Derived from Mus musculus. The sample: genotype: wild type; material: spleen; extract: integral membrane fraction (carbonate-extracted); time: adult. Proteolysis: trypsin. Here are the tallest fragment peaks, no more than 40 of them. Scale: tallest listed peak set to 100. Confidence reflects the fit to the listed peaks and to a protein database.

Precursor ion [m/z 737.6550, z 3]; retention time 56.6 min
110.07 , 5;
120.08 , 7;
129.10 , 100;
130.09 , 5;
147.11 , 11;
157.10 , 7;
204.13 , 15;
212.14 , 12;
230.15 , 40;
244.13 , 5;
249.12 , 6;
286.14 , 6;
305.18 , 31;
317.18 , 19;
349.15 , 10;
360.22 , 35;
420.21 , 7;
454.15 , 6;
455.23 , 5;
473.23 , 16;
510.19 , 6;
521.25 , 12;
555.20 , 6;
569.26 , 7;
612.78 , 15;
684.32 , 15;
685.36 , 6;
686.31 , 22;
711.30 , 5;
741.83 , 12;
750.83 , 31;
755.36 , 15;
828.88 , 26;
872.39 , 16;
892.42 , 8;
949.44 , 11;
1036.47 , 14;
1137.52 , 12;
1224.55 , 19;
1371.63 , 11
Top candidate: TKSC[Trioxidation]SGVEFSTSGHAYTDTGK (90%)
Formula: C90H139N25O38S
Calculated monoisotopic mass: 2209.9434 Da
Precursor error: -0.1 ppm
Explained intensity: 85%
Bonds covered: 18 of 20
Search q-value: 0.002
Order not fixed by the main ion series: T1-K2, G6-V7
Interpreted peaks: 129.10 y(1)-H2O, 230.15 b(2), 305.18 y(3), 750.83 y(14)++, 828.88 y(16)++, 686.31 y(13)++, 1224.55 y(12), 317.18 b(3), 872.39 y(17)++, 612.78 y(12)++, 684.32 y(6), 755.36 y(7), 204.13 y(2), 1036.47 y(10), 1137.52 y(11), 212.14 b(2)-H2O, 521.25 y(5), 741.83 y(14)-H2O++, 949.44 y(9), 1371.63 y(13), 147.11 y(1), 892.42 y(8), 157.10 GV internal, 569.26 y(11)++, 120.08 immonium F, 420.21 y(4), 555.20 b(5), 286.14 GVE internal, 130.09 y(1)-NH3, 110.07 immonium H, 711.30 b(7), 244.13 SGV internal